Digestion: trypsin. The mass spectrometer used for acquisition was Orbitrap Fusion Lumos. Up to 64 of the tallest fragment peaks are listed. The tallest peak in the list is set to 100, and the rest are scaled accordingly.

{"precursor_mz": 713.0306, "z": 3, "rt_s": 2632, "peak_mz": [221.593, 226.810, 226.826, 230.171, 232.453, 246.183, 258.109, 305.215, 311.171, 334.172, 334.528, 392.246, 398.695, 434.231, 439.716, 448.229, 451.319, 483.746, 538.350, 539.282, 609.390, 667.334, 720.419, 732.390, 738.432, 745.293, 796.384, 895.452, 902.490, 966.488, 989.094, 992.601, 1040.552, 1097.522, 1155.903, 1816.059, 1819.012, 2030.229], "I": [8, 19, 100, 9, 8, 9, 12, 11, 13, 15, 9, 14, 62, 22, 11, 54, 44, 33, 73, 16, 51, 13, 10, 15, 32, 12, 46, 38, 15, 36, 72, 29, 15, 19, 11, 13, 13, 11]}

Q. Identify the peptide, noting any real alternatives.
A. (+304.21)-SM(+15.99)QEVAMSSQEASK(+304.21)
ID confidence: 99%

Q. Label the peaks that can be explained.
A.
258.11,int. QE
305.22,cleaved tag
392.25,b1
451.32,y1
538.35,y2
539.28,b2
609.39,y3
667.33,b3
720.42,y4-H2O
732.39,b4-CH4SO
738.43,y4
796.38,b4
895.45,b5
902.49,b6-CH4SO
966.49,b6
1040.55,y7
1097.52,b7